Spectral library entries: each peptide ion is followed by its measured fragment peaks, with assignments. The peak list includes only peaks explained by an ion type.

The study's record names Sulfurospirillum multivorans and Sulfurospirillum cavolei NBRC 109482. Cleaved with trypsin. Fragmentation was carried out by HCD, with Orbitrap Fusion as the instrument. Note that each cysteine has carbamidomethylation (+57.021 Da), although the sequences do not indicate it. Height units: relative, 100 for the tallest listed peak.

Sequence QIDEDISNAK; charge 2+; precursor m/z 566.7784
129.102 17 <y1-H2O>
130.086 7 <y1-NH3>
147.113 17 <y1>
214.155 54 <a2>
217.082 12 <int DE-CO>
218.150 17 <y2>
224.140 12 <b2-H2O>
225.124 18 <b2-NH3>
242.150 7 <b2>
245.077 28 <int DE>
315.167 7 <y3-NH3>
332.193 16 <y3>
339.167 9 <b3-H2O>
340.151 19 <b3-NH3>
342.094 10 <int DED-H2O>
360.104 22 <int DED>
402.199 8 <y4-NH3>
419.226 59 <y4>
532.310 36 <y5>
557.774 100 <precursor-H2O++>
583.237 19 <b5-H2O>
584.221 6 <b5-NH3>
647.338 52 <y6>
696.322 7 <b6-H2O>
758.370 10 <y7-H2O>
776.381 21 <y7>
873.398 6 <y8-H2O>
891.408 81 <y8>
897.397 9 <b8-H2O>
968.435 5 <b9-H2O>
1004.492 7 <y9>
Conf.: secure